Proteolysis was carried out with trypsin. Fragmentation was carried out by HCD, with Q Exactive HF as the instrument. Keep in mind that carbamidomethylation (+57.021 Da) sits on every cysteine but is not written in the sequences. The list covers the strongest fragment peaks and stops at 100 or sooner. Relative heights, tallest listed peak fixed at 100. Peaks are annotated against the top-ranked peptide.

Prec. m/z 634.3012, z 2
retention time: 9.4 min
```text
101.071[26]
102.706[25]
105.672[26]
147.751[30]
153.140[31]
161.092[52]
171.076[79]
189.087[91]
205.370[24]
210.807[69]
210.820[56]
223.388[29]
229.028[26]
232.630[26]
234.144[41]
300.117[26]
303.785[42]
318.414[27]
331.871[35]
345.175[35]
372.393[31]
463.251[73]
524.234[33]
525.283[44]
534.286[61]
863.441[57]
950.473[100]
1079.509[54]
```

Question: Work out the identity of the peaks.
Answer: 234.144 y2+ +SK, 463.251 y4+ +TQ, 534.286 y5+ +A, 863.441 y8+ +TEV, 950.473 y9+ +S, 1079.509 y10+ +E, 189.087 b2+ +TS, 345.175 y3-NH3+, 171.076 b2-H2O+, 300.117 b3-H2O+, 161.092 a2+, 101.071 immonium Q

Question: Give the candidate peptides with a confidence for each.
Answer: TSESTEVATQSK, high, 99%

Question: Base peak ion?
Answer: m/z 950.473, ion y9+, the last 9 residues (STEVATQSK), charge 1+.